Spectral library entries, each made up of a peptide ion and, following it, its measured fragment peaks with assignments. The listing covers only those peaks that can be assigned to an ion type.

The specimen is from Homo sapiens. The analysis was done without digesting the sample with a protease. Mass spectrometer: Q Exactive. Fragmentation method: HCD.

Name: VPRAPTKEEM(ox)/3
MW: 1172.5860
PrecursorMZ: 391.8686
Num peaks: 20
166.053 13 y1
254.161 6 int PR
277.085 6 y2-18
295.095 2 y2
325.198 4 int PRA
358.846 4 y9^3
406.127 2 y3-18
424.266 2 b4
457.240 2 y8-64^2
489.239 4 y8^2
504.773 4 b9^2
505.766 30 y9-64^2
523.295 5 int PRAPT
528.761 16 y9-18^2
537.765 100 y9^2
552.234 2 y4
651.393 7 int PRAPTK
653.279 2 y5
750.334 2 y6
821.369 2 y7
Estimated probability: 99%

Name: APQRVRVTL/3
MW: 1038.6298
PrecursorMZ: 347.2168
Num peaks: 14
132.102 5 y1
141.102 5 a2
233.150 1 y2
323.538 41 y8^3
354.715 1 b6^2
372.247 3 y6^2
427.765 3 y7-17^2
436.277 24 y7^2
445.770 1 b8-18^2
454.775 3 b8^2
475.798 2 y8-18^2
476.291 8 y8-17^2
484.803 100 y8^2
587.387 1 y5
Estimated probability: 99%

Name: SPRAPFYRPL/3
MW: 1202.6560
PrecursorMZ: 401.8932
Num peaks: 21
132.102 6 y1
136.075 36 Y immonium
157.097 9 a2
206.619 12 b4^2
229.155 20 y2
255.145 22 b5^2
325.198 12 int PRA
341.193 10 b3
372.880 8 y9^3
384.234 14 a4
394.218 10 b4-18
396.724 6 y6^2
412.230 71 b4
488.257 6 b8^2
510.292 17 y8^2
548.318 100 y4
558.819 56 y9^2
628.354 7 a6
656.351 12 b6
695.388 37 y5
792.442 7 y6
Estimated probability: 99%

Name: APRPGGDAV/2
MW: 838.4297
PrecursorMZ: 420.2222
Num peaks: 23
88.039 2 D immonium
112.087 3 R-17 immonium
118.086 61 y1
141.102 5 a2
169.097 3 b2
187.071 2 int DA
189.123 14 y2
254.161 4 int PR
325.198 8 b3
326.164 21 b7^2
327.129 2 int PGGD
361.682 11 b8^2
375.698 4 y8-18^2
384.703 6 y8^2
411.216 4 prec-18^2
515.245 5 y6
536.294 4 b6
580.284 5 int PRPGGD
651.320 100 b7
671.346 5 y7
694.362 10 a8
722.357 56 b8
768.400 6 y8
Estimated probability: 99%

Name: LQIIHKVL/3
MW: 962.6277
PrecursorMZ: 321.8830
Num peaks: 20
101.071 10 Q immonium
110.071 68 H immonium
132.102 56 y1
214.155 50 a2
225.123 15 b2-17
231.170 30 y2
242.149 37 b2
248.665 22 y4^2
305.207 28 y5^2
359.265 49 y3
364.233 12 int IIH
365.228 18 int HKV
379.243 19 int IHK
408.259 9 b7-17^2
416.773 46 b7^2
417.265 100 y7-17^2
425.778 14 y7^2
478.311 30 y4-18
496.323 56 y4
609.408 31 y5
Estimated probability: 99%

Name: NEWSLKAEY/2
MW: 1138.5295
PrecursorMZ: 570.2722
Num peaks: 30
136.075 46 Y immonium
159.091 70 W immonium
182.081 63 y1
200.139 8 int KA
201.087 12 int AE
216.098 100 a2
226.082 42 b2-18
227.066 10 b2-17
242.186 19 int LK
244.093 92 b2
256.107 6 int WS-18
274.119 7 int WS
293.113 20 y2-18
329.182 8 int KAE
329.218 8 int SLK
400.255 20 int SLKA
413.145 6 b3-17
430.171 23 b3
440.211 22 y7-17^2
504.740 17 y8-17^2
510.255 38 y4
515.297 9 int WSLK
517.201 7 b4
623.339 24 y5
692.359 7 y6-18
710.371 64 y6
829.418 9 b7
878.436 8 y7-18
896.450 59 y7
958.463 14 b8
Estimated probability: 99%